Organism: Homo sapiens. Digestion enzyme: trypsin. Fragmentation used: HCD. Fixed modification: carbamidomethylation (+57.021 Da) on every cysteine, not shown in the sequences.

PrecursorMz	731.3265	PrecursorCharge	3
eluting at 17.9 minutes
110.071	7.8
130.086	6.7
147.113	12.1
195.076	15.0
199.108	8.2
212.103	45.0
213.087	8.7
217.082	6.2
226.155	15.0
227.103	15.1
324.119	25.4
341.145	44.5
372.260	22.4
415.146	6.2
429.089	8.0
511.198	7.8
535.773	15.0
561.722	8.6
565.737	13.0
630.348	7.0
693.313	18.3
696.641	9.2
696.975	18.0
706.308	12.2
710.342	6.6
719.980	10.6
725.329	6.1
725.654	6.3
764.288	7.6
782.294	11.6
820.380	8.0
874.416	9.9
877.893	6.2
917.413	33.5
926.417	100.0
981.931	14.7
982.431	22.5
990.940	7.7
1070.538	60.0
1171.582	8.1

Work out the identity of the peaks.
110.071 → imm(H)
130.086 → y1-NH3
147.113 → y1
195.076 → b2-NH3
199.108 → int(TP)
212.103 → b2
213.087 → int(PD)
226.155 → int(PK)
227.103 → int(PE)
324.119 → b3-NH3
341.145 → b3
372.260 → y3
415.146 → int(PDSD)
511.198 → b9(2+)
535.773 → y9(2+)
561.722 → b10(2+)
630.348 → y5
693.313 → y18(3+)
710.342 → y12-H2O(2+)
725.329 → parent-H2O(3+)
725.654 → parent-NH3(3+)
820.380 → y14(2+)
874.416 → y7
877.893 → y15(2+)
917.413 → y16-H2O(2+)
926.417 → y16(2+)
981.931 → y17-H2O(2+)
982.431 → y17-NH3(2+)
990.940 → y17(2+)
1070.538 → y9
1171.582 → y10

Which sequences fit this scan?
NPEPDSDEHTPVEDEEPKK
Posterior probability: 0.99